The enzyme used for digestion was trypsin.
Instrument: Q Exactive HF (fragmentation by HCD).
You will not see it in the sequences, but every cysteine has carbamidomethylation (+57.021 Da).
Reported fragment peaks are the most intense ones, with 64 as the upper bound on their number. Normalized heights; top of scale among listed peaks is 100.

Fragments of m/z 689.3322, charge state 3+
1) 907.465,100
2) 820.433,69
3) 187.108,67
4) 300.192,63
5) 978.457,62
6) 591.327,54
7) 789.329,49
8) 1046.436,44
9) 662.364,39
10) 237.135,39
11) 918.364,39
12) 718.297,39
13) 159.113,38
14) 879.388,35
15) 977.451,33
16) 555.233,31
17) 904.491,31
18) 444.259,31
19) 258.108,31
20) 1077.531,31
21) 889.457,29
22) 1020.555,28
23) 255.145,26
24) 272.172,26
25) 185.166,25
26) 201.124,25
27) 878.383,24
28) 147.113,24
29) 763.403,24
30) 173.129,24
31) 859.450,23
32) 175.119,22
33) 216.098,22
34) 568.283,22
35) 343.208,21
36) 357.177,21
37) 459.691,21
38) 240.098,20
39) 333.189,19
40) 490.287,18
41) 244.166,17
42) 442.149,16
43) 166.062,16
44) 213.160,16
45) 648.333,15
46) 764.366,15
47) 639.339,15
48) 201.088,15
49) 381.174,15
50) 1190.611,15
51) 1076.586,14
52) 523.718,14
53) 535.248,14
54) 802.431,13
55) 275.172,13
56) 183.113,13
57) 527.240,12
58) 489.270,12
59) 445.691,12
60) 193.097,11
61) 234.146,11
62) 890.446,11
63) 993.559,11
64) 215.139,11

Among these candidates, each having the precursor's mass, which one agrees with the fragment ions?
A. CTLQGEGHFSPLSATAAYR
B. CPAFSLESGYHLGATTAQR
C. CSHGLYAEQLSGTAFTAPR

Candidate C, CSHGLYAEQLSGTAFTAPR.

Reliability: 0.99
Peaks accounted for: 173.129 int(LS-CO); 175.119 y1+; 183.113 int(LS-H2O); 201.088 int(AE); 201.124 int(LS); 240.098 int(EQ-H2O); 255.145 y2-NH3+; 258.108 int(EQ); 272.172 y2+; 343.208 y3+; 442.149 b4+; 444.259 y4+; 459.691 b8++; 523.718 b9++; 527.240 a5+; 555.233 b5+; 591.327 y5+; 639.339 y12++; 662.364 y6+; 718.297 b6+; 763.403 y7+; 789.329 b7+; 802.431 y8-H2O+; 820.433 y8+; 889.457 y9-H2O+; 890.446 y9-NH3+; 907.465 y9+; 918.364 b8+; 1020.555 y10+; 1046.436 b9+